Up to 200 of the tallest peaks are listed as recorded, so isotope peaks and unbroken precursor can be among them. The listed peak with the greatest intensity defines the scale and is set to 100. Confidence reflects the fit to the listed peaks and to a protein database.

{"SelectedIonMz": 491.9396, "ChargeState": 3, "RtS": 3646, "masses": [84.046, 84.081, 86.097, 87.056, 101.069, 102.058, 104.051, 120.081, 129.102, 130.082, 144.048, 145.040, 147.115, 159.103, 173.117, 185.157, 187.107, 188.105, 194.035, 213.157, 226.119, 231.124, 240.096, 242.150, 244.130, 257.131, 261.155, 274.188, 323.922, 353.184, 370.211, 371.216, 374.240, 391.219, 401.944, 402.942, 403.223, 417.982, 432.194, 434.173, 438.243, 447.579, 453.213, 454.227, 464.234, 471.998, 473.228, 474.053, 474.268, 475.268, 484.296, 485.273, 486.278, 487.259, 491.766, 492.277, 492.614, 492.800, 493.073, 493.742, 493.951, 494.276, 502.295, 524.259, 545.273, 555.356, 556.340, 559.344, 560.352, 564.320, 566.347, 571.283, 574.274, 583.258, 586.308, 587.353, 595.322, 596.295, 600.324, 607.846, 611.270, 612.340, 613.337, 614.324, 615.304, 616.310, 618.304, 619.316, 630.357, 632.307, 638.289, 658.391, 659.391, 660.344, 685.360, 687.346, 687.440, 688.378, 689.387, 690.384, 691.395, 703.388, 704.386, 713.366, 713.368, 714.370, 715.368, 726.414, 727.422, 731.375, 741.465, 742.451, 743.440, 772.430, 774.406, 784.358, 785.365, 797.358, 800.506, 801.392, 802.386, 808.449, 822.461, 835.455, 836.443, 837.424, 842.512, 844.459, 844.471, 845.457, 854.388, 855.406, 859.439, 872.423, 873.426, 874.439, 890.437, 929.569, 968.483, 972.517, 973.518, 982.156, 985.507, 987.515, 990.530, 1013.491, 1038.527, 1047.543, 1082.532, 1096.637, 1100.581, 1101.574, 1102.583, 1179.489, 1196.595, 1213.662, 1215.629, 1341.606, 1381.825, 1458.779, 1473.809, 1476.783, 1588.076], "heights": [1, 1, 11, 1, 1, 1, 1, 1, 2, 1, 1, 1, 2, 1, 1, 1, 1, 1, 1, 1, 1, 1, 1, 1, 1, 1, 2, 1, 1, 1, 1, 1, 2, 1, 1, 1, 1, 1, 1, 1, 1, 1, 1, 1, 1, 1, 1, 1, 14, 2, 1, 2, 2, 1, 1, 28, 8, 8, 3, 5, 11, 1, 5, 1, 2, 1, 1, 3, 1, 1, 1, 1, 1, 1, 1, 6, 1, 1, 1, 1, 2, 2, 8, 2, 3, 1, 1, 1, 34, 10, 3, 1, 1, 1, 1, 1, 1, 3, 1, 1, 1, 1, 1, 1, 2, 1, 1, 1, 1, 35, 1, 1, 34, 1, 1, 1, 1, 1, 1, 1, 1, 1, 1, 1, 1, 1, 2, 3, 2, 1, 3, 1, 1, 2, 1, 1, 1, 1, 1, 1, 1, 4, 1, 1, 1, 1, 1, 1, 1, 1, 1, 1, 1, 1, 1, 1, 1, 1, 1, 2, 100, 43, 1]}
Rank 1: MKGDISVIQQLNK (prob. 99%)
PTMs: none; Elemental formula: C63H112N18O20S; Precursor error: -3.5 ppm; Explained intensity: 52%; Backbone bonds with an ion: 10 of 12; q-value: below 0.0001; Neutral mass: 1472.797 Da
Fragment matches: y(1) 147.115, y(2) 261.155, y(3) 374.240, y(4) 502.295, y(5) 630.357, y(6) 743.440, y(7) 842.512, y(11)^2 607.846, b(4) 432.194, b(5) 545.273, b(6) 632.307, b(7) 731.375, b(8) 844.459, b(9) 972.517, b(10) 1100.581, b(11) 1213.662, y(1)-18 129.102, y(2)-17 244.130, y(4)-17 485.273, y(6)-17 726.414, b(7)-18 713.368, parent 1473.809, internal SV 187.107, internal IQ 242.150, internal IQQ 370.211, imm(K-17) 84.081, imm(L/I) 86.097, imm(N) 87.056, imm(M) 104.051, b(7)-18 isotope 714.370, y(6)-17 isotope 727.422, b(8) isotope 845.457, b(9) isotope 973.518

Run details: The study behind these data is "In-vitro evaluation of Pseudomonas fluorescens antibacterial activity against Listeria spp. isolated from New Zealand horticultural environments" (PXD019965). The origin of the sample is Pseudomonas fluorescens. Sample details: material: cells; medium: BHI broth; time: 24 h growth; extract: whole-cell lysate, tryptic digest. The sample was digested using trypsin. Recorded on TripleTOF 6600.